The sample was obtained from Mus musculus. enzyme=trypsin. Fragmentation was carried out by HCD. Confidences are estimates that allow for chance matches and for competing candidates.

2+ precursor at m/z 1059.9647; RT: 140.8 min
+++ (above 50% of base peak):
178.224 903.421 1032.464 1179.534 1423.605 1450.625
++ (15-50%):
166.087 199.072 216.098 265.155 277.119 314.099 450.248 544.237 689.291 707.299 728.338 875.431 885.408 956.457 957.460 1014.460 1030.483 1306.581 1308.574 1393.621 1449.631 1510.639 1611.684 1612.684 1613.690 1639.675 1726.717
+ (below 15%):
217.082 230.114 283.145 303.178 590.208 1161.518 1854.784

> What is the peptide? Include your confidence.
EEERYPVEFEDSESQVF, probability 99%

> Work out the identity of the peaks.
y_1 at 166.087 | int SE-18 at 199.072 | int SQ at 216.098 | int SE at 217.082 | y_2 at 265.155 | int EF at 277.119 | b_4 at 544.237 | b_5-18 at 689.291 | b_5 at 707.299 | a_7 at 875.431 | b_7-18 at 885.408 | b_7 at 903.421 | b_8-18 at 1014.460 | b_8 at 1032.464 | b_9-18 at 1161.518 | b_9 at 1179.534 | b_10 at 1308.574 | b_11 at 1423.605 | b_12 at 1510.639 | a_13 at 1611.684 | a_13+i at 1612.684 | a_13+2i at 1613.690 | b_13 at 1639.675 | b_14 at 1726.717 | b_15 at 1854.784

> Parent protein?
Probable helicase senataxin (Setx, A2AKX3), residues 1052 to 1068.

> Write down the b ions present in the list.
b4, b5, b7, b8, b9, b10, b11, b12, b13, b14 and b15.